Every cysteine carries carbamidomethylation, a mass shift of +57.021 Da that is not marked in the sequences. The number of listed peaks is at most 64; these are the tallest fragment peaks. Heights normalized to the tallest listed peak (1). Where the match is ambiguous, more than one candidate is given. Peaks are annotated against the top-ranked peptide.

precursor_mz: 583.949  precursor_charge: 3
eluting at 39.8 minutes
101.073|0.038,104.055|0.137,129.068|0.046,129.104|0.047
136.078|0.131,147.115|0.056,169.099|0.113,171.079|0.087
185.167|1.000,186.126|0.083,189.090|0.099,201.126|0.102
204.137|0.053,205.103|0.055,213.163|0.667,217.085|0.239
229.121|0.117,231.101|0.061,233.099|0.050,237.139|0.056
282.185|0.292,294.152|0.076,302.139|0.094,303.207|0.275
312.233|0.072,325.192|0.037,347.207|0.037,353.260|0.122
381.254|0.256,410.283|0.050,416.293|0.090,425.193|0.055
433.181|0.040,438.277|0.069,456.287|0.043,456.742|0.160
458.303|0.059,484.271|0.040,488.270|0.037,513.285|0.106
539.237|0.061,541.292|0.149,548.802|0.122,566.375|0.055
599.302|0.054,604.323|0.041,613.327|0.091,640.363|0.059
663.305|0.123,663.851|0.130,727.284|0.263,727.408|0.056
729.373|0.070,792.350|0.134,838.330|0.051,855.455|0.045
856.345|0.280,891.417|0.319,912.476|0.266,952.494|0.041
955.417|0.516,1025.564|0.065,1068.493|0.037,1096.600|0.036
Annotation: y1 +K at 147.115; y4 +PTL at 458.303; b2 +HV at 237.139; b5 +SFQ at 599.302; imm(Y) at 136.078
Proposed peptides:
1) HVSFQYDGDDQPTLK | 90%
PTMs: none
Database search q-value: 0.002
From protein: ABC transporter ATP-binding protein (RAK27_02130, A0AAW9JUZ0)

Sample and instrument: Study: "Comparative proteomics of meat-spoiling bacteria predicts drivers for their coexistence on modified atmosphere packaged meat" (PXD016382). Conditions of this sample: material: bacterial cells; medium: meat simulation medium; time: exponential growth phase. The enzyme used for digestion was trypsin. Measured on Q Exactive HF-X (HCD).